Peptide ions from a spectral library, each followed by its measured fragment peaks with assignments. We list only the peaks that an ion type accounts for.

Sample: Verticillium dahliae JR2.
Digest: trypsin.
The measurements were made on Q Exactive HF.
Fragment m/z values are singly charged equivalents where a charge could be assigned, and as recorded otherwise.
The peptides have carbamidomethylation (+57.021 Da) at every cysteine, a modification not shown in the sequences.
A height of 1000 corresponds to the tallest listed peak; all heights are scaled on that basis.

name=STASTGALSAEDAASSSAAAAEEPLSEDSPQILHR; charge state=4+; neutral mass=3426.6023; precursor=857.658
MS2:
pic 242.114 / 107 <b3-18>
pic 245.078 / 22 <internal ED>
pic 258.109 / 34 <internal DAA>
pic 259.093 / 23 <internal EE>
pic 260.125 / 30 <b3>
pic 272.125 / 36 <internal AAE>
pic 312.179 / 104 <y2>
pic 316.116 / 36 <internal AED>
pic 317.148 / 23 <internal ASTG>
pic 329.146 / 30 <b4-18>
pic 330.128 / 35 <internal AEE>
pic 343.162 / 35 <internal AAAE>
pic 347.156 / 24 <b4>
pic 401.167 / 22 <internal AAEE>
pic 403.146 / 32 <internal SAED>
pic 425.263 / 144 <y3>
pic 430.188 / 51 <b5-18>
pic 487.209 / 23 <b6-18>
pic 538.346 / 27 <y4>
pic 542.243 / 59 <internal PLSED>
pic 558.252 / 58 <b7-18>
pic 576.262 / 57 <b7>
pic 591.297 / 29 <y10^2>
pic 671.343 / 48 <b8-18>
pic 689.345 / 80 <b8>
pic 751.886 / 27 <y13-18^2>
pic 758.362 / 35 <b9-18>
pic 760.892 / 21 <y13^2>
pic 763.461 / 160 <y6>
pic 776.373 / 24 <b9>
pic 816.394 / 33 <y14-18^2>
pic 825.418 / 37 <y14^2>
pic 829.402 / 33 <b10-18>
pic 850.495 / 252 <y7>
pic 965.518 / 130 <y8>
pic 967.493 / 36 <y18^2>
pic 976.455 / 19 <b11>
pic 1010.998 / 28 <y19^2>
pic 1091.481 / 85 <b12>
pic 1094.561 / 131 <y9>
pic 1144.506 / 24 <b13-18>
pic 1162.522 / 33 <b13>
pic 1181.588 / 297 <y10>
pic 1217.589 / 19 <y24-18^2>
pic 1233.554 / 29 <b14>
pic 1294.662 / 64 <y11>
pic 1373.695 / 30 <y12-18>
pic 1391.728 / 1000 <y12>
pic 1503.751 / 36 <y13-17>
pic 1520.779 / 51 <y13>
pic 1649.809 / 77 <y14>
pic 1720.855 / 115 <y15>
pic 1791.889 / 160 <y16>
pic 1862.922 / 175 <y17>
pic 2108.015 / 60 <y20>
pic 2195.071 / 108 <y21>
//
P(correct): 99%